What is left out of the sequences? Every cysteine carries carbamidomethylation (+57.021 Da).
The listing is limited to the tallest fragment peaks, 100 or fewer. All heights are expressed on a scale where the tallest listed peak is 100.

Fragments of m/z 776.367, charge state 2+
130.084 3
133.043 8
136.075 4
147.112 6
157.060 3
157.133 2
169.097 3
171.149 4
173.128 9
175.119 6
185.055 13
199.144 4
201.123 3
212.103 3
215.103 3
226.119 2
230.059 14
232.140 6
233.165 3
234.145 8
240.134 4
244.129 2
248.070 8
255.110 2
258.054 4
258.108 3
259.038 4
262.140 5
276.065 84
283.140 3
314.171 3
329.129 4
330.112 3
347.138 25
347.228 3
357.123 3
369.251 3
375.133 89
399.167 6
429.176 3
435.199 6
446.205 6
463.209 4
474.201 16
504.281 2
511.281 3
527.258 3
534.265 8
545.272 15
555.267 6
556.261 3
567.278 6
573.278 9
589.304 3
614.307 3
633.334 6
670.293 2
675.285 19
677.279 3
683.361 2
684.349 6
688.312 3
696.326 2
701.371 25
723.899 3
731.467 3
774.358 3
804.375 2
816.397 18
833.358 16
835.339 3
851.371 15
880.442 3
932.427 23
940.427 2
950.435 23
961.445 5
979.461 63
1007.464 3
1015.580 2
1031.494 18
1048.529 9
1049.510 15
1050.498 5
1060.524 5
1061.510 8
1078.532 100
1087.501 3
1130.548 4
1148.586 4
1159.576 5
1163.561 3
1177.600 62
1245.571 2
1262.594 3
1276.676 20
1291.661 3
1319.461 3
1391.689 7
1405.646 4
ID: CDVVVYDRPWDK
Probability: 0.99
Runners-up: none close
Modified residues: only the fixed ones; Molecular formula: C69H102N18O21S; Cleavages seen: 10 of 11; Measured neutral mass: 1550.719 Da; Specificity: one end was not made by the enzyme
Assigned peaks: 147.112 is y1, 262.140 is y2, 545.272 is y4, 701.371 is y5, 816.397 is y6, 979.461 is y7, 1078.532 is y8, 1177.600 is y9, 589.304 is y9²⁺, 1276.676 is y10, 1391.689 is y11, 276.065 is b2, 375.133 is b3, 474.201 is b4, 573.278 is b5, 851.371 is b7, 1007.464 is b8, 244.129 is y2-H2O, 527.258 is y4-H2O, 683.361 is y5-H2O, 684.349 is y5-NH3, 961.445 is y7-H2O, 1060.524 is y8-H2O, 1061.510 is y8-NH3, 1159.576 is y9-H2O, 258.054 is b2-H2O, 357.123 is b3-H2O, 555.267 is b5-H2O, 833.358 is b7-H2O, 1087.501 is b9-NH3, 133.043 is a1, 248.070 is a2, 347.138 is a3, 446.205 is a4, 171.149 is int(VV-CO), 199.144 is int(VV), 215.103 is int(DV), 314.171 is int(DVV), 399.167 is int(PWD), 435.199 is int(YDR), 534.265 is int(VYDR), 136.075 is Y immonium

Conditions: Sample details: organism: Cuerna striata; material: spermatostyles (pooled from several males); extract: SDS-PAGE gel slice, in-gel tryptic digest; fraction: gel slice 4. Proteins were cut into peptides with trypsin. Note that the instrument was Orbitrap Fusion Lumos.